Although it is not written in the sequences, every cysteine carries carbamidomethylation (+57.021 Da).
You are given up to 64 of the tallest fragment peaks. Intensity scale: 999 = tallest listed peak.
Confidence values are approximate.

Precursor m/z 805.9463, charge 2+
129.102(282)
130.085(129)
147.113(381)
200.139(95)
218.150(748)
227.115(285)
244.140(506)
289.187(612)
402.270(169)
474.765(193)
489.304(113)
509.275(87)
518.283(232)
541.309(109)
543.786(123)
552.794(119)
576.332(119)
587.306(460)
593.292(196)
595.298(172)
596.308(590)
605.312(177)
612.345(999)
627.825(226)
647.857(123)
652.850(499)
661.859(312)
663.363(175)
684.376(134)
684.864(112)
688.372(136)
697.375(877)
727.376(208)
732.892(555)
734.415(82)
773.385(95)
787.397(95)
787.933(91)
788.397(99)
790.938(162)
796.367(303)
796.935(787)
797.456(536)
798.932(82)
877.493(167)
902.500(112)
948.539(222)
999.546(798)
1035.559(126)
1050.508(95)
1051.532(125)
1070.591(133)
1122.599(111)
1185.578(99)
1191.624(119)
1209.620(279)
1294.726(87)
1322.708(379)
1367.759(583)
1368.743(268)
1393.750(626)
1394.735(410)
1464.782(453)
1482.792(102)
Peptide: SRPSLAPPAASSSLAAK
ID confidence: confident, 99%
Other contenders: none found
Theoretical neutral mass: 1609.8788 Da | Observed mass: 1609.878 Da | Order taken from the database: S1-R2, P3-L5, P8-A9
Peaks accounted for:
129.102	y(1)-H2O
130.085	y(1)-NH3
147.113	y(1)
200.139	y(2)-H2O
218.150	y(2)
227.115	b(2)-NH3
244.140	b(2)
289.187	y(3)
402.270	y(4)
474.765	b(10)^2
489.304	y(5)
509.275	b(11)-H2O^2
518.283	b(11)^2
541.309	b(5)
552.794	b(12)-H2O^2
576.332	y(6)
596.308	b(13)-H2O^2
605.312	b(13)^2
612.345	b(6)
652.850	b(14)-H2O^2
661.859	b(14)^2
663.363	y(7)
684.376	y(15)^2
688.372	b(15)-H2O^2
697.375	b(15)^2
732.892	b(16)^2
734.415	y(8)
796.935	precursor-H2O^2
877.493	b(9)
902.500	y(10)
948.539	b(10)
999.546	y(11)
1035.559	b(11)
1070.591	y(12)
1122.599	b(12)
1191.624	b(13)-H2O
1209.620	b(13)
1322.708	b(14)
1367.759	y(15)
1393.750	b(15)
1464.782	b(16)

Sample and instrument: Experimental condition: run type: standard. Fragmentation type: HCD. Sample: chemically synthesised peptides.